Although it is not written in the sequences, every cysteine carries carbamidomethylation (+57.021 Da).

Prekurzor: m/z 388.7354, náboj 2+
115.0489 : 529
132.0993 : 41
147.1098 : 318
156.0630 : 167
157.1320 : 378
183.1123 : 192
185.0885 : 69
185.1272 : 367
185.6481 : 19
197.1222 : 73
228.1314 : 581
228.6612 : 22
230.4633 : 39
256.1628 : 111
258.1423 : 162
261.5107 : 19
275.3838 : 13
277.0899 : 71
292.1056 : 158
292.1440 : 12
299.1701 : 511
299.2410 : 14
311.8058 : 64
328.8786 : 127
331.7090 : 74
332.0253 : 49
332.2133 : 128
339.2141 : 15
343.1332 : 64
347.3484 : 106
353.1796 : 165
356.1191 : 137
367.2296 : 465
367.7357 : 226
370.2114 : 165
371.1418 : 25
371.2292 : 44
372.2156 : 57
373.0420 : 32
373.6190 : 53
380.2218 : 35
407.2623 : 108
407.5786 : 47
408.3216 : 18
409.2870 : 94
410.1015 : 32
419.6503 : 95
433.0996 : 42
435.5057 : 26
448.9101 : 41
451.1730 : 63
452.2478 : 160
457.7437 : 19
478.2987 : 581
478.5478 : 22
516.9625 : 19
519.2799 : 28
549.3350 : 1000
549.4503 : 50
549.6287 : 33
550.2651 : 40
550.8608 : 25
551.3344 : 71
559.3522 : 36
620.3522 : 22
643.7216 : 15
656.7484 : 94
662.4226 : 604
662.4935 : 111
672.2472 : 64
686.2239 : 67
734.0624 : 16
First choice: (+43.01)-ALAAFLK
Estimated confidence: likely
Neutral mass: 775.456 Da
Marked peaks:
y1 147.1098
y3 407.2623
y4 478.2987
y5 549.3350
y6 662.4226
y6(2+) 331.7090
b1 115.0489
b2 228.1314
b3 299.1701
b4 370.2114
parent-NH3(2+) 380.2218
LA-CO internal 157.1320
LA internal 185.1272
LAA internal 256.1628

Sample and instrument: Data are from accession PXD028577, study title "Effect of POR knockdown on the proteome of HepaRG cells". The origin of the sample is Homo sapiens. Sample details: strain: HepaRG; material: differentiated HepaRG cells; genotype: vector control. The peptides come from proteins digested with trypsin. Analysis was carried out on 6550 iFunnel Q-TOF LC/MS.